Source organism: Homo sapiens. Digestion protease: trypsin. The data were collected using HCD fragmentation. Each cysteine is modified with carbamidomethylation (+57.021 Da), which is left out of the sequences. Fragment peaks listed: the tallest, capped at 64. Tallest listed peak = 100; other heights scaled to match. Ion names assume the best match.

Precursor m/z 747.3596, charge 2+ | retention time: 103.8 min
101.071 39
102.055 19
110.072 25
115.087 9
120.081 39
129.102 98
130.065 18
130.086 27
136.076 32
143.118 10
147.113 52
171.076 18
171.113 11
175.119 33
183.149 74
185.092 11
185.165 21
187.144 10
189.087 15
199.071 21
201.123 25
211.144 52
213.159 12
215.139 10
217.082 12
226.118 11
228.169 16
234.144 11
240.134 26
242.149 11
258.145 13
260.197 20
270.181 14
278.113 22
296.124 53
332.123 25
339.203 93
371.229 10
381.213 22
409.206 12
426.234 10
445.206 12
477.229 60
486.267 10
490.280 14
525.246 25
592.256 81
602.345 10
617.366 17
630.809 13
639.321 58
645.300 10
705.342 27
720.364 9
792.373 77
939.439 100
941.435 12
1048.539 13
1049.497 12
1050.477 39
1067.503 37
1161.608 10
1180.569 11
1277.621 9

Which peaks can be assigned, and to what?
939.439 is y9, 129.102 is y1-H2O, 339.203 is int PLQ, 592.256 is y6, 792.373 is y8, 183.149 is int PL-CO, 477.229 is y5, 639.321 is y12 2+, 296.124 is b3-H2O, 211.144 is int PL, 147.113 is y1, 101.071 is imm. Q, 120.081 is imm. F, 1050.477 is y10-NH3, 1067.503 is y10, 130.086 is y1-NH3, 705.342 is y7, 201.123 is int SL, 525.246 is y10-H2O 2+, 199.071 is b2-H2O, 102.055 is a1, 189.087 is a2, 258.145 is y2-H2O, 630.809 is y12-NH3 2+, 1049.497 is y10-H2O, 409.206 is b4-H2O, 217.082 is b2, 185.092 is int SP, 242.149 is int LQ, 486.267 is int PLQF, 426.234 is int SPLQ

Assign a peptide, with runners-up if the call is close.
1) ESPLQFSLN[+0.9840]GGSEK (99%)

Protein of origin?
Rap guanine nucleotide exchange factor 6 (RAPGEF6, Q8TEU7), residues 539 to 552.

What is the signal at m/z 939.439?
m/z: 939.439 | Ion: y9 | Description: the last 9 residues (FSLNGGSEK), charge 1+